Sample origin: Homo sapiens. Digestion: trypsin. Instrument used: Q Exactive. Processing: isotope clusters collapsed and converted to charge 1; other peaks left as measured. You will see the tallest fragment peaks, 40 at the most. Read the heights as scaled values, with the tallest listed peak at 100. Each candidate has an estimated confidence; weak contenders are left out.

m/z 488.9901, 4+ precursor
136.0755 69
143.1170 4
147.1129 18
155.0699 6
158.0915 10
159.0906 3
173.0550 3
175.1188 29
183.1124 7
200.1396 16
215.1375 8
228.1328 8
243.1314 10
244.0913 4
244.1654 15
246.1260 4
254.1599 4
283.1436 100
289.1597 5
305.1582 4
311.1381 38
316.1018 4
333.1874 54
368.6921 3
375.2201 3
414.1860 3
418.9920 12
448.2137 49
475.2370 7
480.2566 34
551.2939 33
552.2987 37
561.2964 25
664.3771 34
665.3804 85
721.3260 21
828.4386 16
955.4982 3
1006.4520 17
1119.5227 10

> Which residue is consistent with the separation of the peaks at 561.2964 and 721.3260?
The two peaks differ by 160.0296; this matches cysteine (C) with carbamidomethylation, residue mass 160.0306.

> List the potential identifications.
NLNEKDYELLC(+57.02)LDGTR
Confidence: 99%
Other candidates: none in contention

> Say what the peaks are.
mz,ion
136.08,immonium Y
158.09,y1-NH3
175.12,y1
200.14,a2
228.13,b2
333.19,y3
448.21,y4
561.30,y5
721.33,y6
1006.45,b8
1119.52,b9

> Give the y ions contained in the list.
y1, y3, y4, y5 and y6.

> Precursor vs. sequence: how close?
Calc. m/z 488.9900, error +0.2 ppm.

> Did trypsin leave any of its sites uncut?
Yes, 1; the enzyme did not cut after K5.